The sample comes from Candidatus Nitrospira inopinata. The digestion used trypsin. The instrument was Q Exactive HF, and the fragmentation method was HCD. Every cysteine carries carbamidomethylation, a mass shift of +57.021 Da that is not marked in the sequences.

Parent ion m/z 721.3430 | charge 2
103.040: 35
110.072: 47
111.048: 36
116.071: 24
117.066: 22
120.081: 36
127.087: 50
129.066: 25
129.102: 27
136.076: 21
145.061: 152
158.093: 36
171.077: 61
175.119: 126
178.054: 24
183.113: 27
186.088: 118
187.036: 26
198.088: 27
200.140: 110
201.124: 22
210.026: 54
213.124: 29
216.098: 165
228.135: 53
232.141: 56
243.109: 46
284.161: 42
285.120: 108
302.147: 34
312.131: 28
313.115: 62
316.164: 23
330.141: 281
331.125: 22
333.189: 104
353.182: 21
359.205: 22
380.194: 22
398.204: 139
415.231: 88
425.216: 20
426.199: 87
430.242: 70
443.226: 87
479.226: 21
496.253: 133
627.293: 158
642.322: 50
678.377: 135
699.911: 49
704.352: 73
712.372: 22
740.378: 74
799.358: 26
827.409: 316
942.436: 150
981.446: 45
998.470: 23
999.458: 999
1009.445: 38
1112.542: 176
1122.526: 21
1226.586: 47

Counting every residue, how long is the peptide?
The peptide has 14 residues.

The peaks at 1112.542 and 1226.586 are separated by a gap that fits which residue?
They sit 114.044 apart, and that matches asparagine (N) (residue mass 114.043).

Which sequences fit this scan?
SGANIGN(+0.98)SLMYTGR (prob. 99%)

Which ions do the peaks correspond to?
a2 = 117.066 | GA internal = 129.066 | immonium Y = 136.076 | b2 = 145.061 | y1-NH3 = 158.093 | y1 = 175.119 | SL-H2O internal = 183.113 | AN internal = 186.088 | b3-H2O = 198.088 | NI-CO internal = 200.140 | SL internal = 201.124 | b3 = 216.098 | NI internal = 228.135 | y2 = 232.141 | GAN internal = 243.109 | a4 = 302.147 | b4-H2O = 312.131 | b4-NH3 = 313.115 | y3-NH3 = 316.164 | b4 = 330.141 | y3 = 333.189 | a5 = 415.231 | b5-H2O = 425.216 | b5-NH3 = 426.199 | b5 = 443.226 | y4-NH3 = 479.226 | y4 = 496.253 | y5 = 627.293 | y6 = 740.378 | y7 = 827.409 | y8 = 942.436 | y9-H2O = 981.446 | y9 = 999.458 | y10 = 1112.542 | y11 = 1226.586

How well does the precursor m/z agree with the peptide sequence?
The computed m/z is 721.3406; the error is therefore +3.3 ppm.

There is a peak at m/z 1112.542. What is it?
It is y10 at m/z 1112.542: the last 10 residues (IGNSLMYTGR), charge 1+.